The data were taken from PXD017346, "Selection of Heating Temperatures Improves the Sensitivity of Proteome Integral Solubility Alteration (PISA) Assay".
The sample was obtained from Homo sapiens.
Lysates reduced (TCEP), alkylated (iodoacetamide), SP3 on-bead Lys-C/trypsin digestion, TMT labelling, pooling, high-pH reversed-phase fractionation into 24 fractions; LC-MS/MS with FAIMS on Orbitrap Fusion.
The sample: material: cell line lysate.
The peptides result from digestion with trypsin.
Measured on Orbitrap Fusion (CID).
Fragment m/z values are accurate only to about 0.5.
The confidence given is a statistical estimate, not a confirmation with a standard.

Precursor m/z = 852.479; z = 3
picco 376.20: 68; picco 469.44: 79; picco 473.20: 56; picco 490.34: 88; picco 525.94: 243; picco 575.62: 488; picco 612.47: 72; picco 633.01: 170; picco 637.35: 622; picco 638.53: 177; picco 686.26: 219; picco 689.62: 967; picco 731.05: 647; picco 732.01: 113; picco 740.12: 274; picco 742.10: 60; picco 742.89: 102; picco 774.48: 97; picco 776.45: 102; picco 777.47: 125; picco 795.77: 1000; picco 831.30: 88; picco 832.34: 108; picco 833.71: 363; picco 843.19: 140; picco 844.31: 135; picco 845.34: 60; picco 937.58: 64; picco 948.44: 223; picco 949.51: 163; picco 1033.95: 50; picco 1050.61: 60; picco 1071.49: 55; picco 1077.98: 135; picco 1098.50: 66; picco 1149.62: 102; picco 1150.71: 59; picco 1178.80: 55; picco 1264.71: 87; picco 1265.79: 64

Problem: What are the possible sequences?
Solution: (tmt)-NFAVIYLVDITEVPDFNK(tmt) - confident

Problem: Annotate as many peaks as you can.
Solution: b12-H2O^2 (795.77), b10^2 (689.62), b11-H2O^2 (731.05), y3 (637.35), b8^2 (575.62), b11^2 (740.12), b7^2 (525.94), y6 (948.44), y3 isotope (638.53), b9^2 (633.01), y6 isotope (949.51), y5-NH3 (832.34), b8 (1149.62), b5 (774.48), y2 (490.34), b9 (1264.71), b6^2 (469.44), y1 (376.20), b6 (937.58), b9 isotope (1265.79), b7 (1050.61), b8 isotope (1150.71), y8 (1178.80)

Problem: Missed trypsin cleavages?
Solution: Missed cleavages: none.

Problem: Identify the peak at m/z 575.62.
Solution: Identity of m/z 575.62: b8^2 - the first 8 residues (NFAVIYLV), charge 2+.

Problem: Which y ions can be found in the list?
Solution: y1, y2, y3, y6 and y8.